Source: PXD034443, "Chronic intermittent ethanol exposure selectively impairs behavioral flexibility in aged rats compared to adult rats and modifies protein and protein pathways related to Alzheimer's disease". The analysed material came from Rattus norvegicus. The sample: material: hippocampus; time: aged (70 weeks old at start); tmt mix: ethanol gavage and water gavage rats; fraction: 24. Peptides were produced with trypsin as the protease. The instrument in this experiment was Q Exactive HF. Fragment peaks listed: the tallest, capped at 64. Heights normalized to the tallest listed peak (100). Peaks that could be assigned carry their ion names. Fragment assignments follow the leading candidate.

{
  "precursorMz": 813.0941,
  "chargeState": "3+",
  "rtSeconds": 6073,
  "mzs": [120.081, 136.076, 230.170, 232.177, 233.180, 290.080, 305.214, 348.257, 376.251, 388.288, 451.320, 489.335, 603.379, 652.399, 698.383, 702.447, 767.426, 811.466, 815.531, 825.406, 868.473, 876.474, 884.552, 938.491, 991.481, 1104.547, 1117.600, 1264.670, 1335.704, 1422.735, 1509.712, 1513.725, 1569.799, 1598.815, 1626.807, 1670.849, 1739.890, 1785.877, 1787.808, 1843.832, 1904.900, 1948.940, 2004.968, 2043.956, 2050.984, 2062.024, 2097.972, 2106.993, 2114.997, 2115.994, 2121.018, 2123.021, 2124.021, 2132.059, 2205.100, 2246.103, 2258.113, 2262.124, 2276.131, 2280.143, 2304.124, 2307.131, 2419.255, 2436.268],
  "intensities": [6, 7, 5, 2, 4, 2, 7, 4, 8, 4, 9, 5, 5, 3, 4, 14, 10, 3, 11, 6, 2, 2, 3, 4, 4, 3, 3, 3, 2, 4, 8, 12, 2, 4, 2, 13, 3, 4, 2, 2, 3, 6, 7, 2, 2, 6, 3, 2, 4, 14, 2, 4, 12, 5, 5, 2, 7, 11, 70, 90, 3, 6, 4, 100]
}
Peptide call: unknown